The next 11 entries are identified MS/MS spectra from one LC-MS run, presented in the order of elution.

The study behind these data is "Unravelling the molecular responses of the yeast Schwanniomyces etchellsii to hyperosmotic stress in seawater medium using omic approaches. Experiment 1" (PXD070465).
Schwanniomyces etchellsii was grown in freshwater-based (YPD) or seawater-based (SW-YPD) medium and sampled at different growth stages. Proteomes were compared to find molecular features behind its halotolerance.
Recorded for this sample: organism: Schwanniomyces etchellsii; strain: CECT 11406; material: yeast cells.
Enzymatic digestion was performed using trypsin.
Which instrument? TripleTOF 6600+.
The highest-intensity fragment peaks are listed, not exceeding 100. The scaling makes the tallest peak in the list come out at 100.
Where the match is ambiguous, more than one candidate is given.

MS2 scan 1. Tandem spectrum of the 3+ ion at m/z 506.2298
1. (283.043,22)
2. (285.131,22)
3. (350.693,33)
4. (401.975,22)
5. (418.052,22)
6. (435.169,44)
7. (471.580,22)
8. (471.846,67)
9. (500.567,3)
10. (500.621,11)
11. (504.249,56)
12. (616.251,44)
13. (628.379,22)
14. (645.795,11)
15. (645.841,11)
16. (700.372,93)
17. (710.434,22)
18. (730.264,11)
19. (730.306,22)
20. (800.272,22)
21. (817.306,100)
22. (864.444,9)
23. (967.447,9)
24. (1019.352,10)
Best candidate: HFTDDNSPVNQSR (probable, 90%)
Chemical formula: C62H93N21O24; Mass error: -1.8 ppm; Matched intensity: 47%; Neutral mass: 1515.668 Da
Peaks accounted for:
m/z 285.131: b2
m/z 350.693: y6^2+
m/z 504.249: y4
m/z 700.372: y6
m/z 730.264: b6
m/z 800.272: b7-NH3
m/z 817.306: b7

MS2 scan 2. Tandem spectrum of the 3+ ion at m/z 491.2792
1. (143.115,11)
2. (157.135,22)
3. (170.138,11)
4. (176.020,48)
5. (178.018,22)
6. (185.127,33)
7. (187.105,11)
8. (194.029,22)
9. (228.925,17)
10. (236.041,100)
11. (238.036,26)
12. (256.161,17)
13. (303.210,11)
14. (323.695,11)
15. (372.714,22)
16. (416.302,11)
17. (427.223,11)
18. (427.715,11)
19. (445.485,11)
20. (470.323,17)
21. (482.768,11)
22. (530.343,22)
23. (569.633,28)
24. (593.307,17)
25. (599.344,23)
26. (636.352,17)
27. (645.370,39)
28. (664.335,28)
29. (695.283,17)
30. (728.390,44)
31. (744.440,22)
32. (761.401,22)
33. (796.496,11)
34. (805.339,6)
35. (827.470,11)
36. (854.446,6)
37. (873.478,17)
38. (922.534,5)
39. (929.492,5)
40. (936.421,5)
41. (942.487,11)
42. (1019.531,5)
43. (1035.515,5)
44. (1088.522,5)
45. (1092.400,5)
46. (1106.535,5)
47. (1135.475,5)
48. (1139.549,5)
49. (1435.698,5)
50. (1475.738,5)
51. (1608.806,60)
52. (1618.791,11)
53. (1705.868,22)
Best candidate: SRLLEEVDNLRK (confident, 98%)
Chemical formula: C62H110N20O21; Mass error: +0.2 ppm; Matched intensity: 22%; Neutral mass: 1470.816 Da
Peaks accounted for:
m/z 303.210: y2
m/z 416.302: y3
m/z 530.343: y4
m/z 599.344: b5
m/z 645.370: y5
m/z 728.390: b6
m/z 744.440: y6
m/z 827.470: b7
m/z 873.478: y7
m/z 942.487: b8

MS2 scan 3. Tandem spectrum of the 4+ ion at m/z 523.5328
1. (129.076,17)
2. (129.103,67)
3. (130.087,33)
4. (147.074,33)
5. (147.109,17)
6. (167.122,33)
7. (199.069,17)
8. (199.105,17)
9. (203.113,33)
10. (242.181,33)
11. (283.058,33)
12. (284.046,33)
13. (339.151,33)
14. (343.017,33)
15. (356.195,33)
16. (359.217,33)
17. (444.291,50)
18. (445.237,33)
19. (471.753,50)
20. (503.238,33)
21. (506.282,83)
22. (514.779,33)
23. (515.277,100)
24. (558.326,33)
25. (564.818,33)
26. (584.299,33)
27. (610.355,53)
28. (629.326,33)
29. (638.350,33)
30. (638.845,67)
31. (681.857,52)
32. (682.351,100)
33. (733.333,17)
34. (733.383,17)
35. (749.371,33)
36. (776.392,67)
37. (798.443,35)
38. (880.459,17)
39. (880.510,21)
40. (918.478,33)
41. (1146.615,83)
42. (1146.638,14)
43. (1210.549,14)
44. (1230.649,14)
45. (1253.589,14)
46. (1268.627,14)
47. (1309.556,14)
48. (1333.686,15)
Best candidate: KLTTPSTSEGFIRDLPNSK (probable, 90%)
Chemical formula: C91H151N25O31; Mass error: +0.6 ppm; Matched intensity: 28%; Neutral mass: 2090.102 Da
Peaks accounted for:
m/z 129.103: y1-H2O
m/z 130.087: y1-NH3
m/z 445.237: y4
m/z 558.326: y5
m/z 564.818: y10-H2O^2+
m/z 610.355: b6-H2O
m/z 629.326: y11-H2O^2+
m/z 638.350: y11^2+
m/z 681.857: y12^2+
m/z 798.443: b8-H2O
m/z 1146.615: y10

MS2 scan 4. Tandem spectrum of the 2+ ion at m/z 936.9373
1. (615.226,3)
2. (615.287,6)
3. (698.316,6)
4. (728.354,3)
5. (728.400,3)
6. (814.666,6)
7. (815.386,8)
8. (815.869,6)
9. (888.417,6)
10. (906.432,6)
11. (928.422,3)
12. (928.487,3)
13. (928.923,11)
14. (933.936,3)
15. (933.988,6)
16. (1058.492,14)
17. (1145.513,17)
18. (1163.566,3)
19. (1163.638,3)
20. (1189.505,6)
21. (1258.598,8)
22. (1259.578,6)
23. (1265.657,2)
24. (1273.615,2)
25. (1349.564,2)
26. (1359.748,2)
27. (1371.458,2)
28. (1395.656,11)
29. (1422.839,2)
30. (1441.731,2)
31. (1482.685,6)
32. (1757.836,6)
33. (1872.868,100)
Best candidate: DKFSHISQDYQYWR (probable, 90%)
Chemical formula: C86H117N23O25; Mass error: +0.5 ppm; Matched intensity: 68%; Neutral mass: 1871.860 Da
Peaks accounted for:
m/z 615.287: b5
m/z 698.316: y10^2+
m/z 815.386: y5
m/z 928.422: prec-NH3^2+
m/z 1058.492: b9
m/z 1145.513: y8
m/z 1258.598: y9
m/z 1395.656: y10
m/z 1482.685: y11
m/z 1757.836: y13
m/z 1872.868: prec

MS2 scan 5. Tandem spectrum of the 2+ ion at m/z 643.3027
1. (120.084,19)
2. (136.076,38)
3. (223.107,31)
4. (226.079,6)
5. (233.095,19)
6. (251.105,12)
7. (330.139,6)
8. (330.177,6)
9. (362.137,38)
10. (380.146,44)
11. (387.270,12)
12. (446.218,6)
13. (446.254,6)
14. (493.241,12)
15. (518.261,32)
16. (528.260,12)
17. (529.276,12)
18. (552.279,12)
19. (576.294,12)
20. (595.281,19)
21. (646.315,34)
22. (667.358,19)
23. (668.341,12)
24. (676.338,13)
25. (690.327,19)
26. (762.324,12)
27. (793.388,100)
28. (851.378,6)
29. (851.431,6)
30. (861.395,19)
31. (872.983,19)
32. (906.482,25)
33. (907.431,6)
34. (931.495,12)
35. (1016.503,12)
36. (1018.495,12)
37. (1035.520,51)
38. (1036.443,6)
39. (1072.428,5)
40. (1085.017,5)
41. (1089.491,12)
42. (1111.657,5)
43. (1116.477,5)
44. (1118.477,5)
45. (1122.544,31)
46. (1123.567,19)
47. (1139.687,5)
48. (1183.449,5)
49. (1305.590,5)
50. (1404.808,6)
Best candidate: YSEIFQDVER (probable, 90%)
Chemical formula: C57H84N14O20; Mass error: -6.1 ppm; Matched intensity: 58%; Neutral mass: 1284.591 Da
Peaks accounted for:
m/z 120.084: imm. F
m/z 136.076: imm. Y
m/z 223.107: a2
m/z 233.095: b2-H2O
m/z 251.105: b2
m/z 362.137: b3-H2O
m/z 380.146: b3
m/z 493.241: b4
m/z 518.261: y4
m/z 646.315: y5
m/z 793.388: y6
m/z 906.482: y7
m/z 1018.495: y8-NH3
m/z 1035.520: y8
m/z 1122.544: y9

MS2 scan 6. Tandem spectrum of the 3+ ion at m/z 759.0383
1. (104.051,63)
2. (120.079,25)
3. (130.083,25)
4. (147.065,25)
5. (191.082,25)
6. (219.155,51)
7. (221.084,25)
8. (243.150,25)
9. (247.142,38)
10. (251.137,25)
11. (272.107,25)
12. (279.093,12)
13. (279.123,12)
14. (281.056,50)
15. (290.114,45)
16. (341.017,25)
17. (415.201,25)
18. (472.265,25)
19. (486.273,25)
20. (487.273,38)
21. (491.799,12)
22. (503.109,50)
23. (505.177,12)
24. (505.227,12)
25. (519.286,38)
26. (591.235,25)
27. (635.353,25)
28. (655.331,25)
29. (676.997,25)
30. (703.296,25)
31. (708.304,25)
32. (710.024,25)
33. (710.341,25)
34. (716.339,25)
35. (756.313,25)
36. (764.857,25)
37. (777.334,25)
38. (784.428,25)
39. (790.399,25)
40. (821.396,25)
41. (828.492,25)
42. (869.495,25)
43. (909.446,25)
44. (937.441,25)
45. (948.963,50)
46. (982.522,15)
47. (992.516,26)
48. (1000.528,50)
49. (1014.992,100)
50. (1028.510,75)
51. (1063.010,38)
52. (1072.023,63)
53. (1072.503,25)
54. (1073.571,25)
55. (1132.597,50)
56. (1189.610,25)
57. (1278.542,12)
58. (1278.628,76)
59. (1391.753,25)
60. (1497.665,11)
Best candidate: FVNGDKPEDFEHLIDDRTK (probable, 90%)
Chemical formula: C100H151N27O34; Mass error: +0.6 ppm; Matched intensity: 21%; Neutral mass: 2274.093 Da
Peaks accounted for:
m/z 120.079: imm. F
m/z 130.083: y1-NH3
m/z 247.142: b2
m/z 251.137: y4-H2O^2+
m/z 519.286: y4
m/z 708.304: b12^2+
m/z 764.857: b13^2+
m/z 821.396: b14^2+
m/z 948.963: y16-H2O^2+
m/z 1014.992: y17^2+
m/z 1278.542: b11

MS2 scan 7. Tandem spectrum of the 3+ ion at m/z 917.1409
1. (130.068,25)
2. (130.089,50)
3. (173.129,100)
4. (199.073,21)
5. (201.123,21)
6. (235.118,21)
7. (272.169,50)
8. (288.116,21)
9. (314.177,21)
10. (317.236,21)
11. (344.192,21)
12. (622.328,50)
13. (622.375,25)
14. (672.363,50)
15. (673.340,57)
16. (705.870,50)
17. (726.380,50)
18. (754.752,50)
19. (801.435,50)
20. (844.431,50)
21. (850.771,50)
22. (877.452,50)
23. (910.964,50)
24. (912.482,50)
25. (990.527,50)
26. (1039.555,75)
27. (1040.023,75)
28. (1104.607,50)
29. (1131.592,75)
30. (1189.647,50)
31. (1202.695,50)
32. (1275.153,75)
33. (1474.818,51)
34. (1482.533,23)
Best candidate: SLATDLAAANHFKETHLQKPENWK (probable, 90%)
Chemical formula: C123H189N35O37; Mass error: +0.9 ppm; Matched intensity: 37%; Neutral mass: 2748.401 Da
Peaks accounted for:
m/z 130.089: y1-NH3
m/z 173.129: a2
m/z 201.123: b2
m/z 672.363: b7
m/z 673.340: y5
m/z 726.380: b14-H2O^2+
m/z 801.435: y6
m/z 910.964: b17^2+
m/z 1131.592: y19^2+
m/z 1275.153: y22^2+

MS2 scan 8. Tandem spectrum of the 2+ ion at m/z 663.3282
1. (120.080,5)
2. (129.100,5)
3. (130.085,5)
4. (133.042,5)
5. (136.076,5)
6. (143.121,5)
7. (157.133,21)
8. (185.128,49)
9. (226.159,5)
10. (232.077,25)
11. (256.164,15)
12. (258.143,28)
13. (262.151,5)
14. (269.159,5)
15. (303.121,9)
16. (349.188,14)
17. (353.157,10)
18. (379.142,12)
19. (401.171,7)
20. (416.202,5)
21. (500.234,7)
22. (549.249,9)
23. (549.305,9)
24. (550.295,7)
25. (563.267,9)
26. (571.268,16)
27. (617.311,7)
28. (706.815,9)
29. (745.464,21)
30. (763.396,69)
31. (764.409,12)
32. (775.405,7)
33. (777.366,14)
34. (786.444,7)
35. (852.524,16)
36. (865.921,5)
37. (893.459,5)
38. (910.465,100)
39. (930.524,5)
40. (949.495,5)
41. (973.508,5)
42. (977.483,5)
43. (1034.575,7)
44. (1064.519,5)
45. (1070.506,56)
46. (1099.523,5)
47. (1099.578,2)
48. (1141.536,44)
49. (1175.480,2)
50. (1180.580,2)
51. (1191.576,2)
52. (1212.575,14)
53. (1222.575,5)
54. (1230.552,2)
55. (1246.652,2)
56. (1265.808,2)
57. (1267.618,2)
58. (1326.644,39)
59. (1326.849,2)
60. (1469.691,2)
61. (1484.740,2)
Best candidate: LAAC[Carbamidomethyl]FVDSLSSR (confident, 99%)
Chemical formula: C56H92N16O19S; Mass error: -2.0 ppm; Matched intensity: 62%; Neutral mass: 1324.642 Da
Peaks accounted for:
m/z 120.080: imm. F
m/z 157.133: a2
m/z 185.128: b2
m/z 232.077: int(AC[Carbamidomethyl])
m/z 256.164: b3
m/z 262.151: y2
m/z 349.188: y3
m/z 416.202: b4
m/z 549.305: y5
m/z 563.267: b5
m/z 571.268: y10^2+
m/z 763.396: y7
m/z 777.366: b7
m/z 893.459: y8-NH3
m/z 910.465: y8
m/z 977.483: b9
m/z 1064.519: b10
m/z 1070.506: y9
m/z 1141.536: y10
m/z 1212.575: y11

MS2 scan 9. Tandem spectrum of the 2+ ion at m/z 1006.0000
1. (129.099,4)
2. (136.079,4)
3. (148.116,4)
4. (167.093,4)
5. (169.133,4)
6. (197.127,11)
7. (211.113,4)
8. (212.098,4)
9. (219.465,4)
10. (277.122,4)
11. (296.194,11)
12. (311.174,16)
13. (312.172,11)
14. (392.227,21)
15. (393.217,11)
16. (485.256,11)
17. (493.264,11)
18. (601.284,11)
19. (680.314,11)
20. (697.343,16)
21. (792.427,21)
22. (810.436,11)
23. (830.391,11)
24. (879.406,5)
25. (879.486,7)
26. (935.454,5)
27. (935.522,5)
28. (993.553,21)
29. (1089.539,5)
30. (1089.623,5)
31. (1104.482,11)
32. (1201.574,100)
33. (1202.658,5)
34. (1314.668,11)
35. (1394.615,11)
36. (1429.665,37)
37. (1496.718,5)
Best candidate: NPVVTADLPQFESQFYR (probable, 90%)
Chemical formula: C92H135N23O28; Mass error: +0.4 ppm; Matched intensity: 62%; Neutral mass: 2009.985 Da
Peaks accounted for:
m/z 136.079: imm. Y
m/z 311.174: b3
m/z 392.227: b4-H2O
m/z 393.217: b4-NH3
m/z 485.256: y3
m/z 601.284: y9^2+
m/z 680.314: b7-NH3
m/z 697.343: b7
m/z 792.427: b8-H2O
m/z 810.436: b8
m/z 1201.574: y9
m/z 1314.668: y10
m/z 1429.665: y11

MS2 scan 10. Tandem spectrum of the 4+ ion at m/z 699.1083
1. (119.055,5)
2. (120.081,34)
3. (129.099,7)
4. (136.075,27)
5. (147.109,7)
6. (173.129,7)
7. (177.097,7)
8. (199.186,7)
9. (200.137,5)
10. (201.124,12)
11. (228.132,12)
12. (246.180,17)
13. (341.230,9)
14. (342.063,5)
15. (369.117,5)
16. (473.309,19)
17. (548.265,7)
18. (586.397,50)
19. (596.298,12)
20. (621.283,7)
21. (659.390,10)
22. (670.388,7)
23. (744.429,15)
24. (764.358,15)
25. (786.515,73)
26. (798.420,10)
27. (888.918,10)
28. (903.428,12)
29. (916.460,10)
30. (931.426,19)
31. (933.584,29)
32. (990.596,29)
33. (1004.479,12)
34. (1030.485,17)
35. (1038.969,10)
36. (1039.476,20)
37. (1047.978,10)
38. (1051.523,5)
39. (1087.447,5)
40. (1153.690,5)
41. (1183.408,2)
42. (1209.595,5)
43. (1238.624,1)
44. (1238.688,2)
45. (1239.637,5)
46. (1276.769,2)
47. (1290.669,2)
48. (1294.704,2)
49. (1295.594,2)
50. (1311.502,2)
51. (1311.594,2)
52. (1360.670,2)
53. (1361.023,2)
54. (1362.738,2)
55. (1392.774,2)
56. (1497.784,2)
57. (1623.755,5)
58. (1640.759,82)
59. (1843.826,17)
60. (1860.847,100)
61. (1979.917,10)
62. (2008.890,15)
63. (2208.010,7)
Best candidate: EVWDRADRHFVDNYGFSILNIVK (probable, 90%)
Chemical formula: C128H189N35O36; Mass error: +0.2 ppm; Matched intensity: 63%; Neutral mass: 2792.404 Da
Peaks accounted for:
m/z 120.081: imm. F
m/z 136.075: imm. Y
m/z 201.124: a2
m/z 246.180: y2
m/z 473.309: y4
m/z 586.397: y5
m/z 786.515: y7
m/z 933.584: y8
m/z 990.596: y9
m/z 1038.969: b17-H2O^2+
m/z 1039.476: b17-NH3^2+
m/z 1047.978: b17^2+
m/z 1295.594: b10-NH3
m/z 1623.755: b13-NH3
m/z 1640.759: b13
m/z 1843.826: b15-NH3
m/z 1860.847: b15
m/z 2208.010: b18

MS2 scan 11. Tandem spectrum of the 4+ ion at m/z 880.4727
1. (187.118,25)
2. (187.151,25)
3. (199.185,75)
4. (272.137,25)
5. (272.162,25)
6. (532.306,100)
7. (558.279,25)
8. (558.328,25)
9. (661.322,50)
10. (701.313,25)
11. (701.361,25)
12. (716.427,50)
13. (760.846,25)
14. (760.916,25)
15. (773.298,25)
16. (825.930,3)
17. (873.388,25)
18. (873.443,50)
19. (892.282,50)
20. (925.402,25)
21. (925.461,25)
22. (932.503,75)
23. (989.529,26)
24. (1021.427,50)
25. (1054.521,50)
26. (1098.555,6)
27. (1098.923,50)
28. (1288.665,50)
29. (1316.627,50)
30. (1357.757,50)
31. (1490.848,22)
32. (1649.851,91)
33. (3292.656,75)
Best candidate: IIPDVVDKFDTEGLLTIEYNGKDQVALGNTLK (probable, 90%)
Chemical formula: C158H256N38O52; Mass error: +1.7 ppm; Matched intensity: 43%; Neutral mass: 3517.862 Da
Peaks accounted for:
m/z 532.306: y5
m/z 716.427: y7
m/z 760.916: y14^2+
m/z 873.443: y16-NH3^2+
m/z 932.503: y17^2+
m/z 1288.665: b23^2+
m/z 1357.757: y13
m/z 1649.851: y15
m/z 3292.656: y30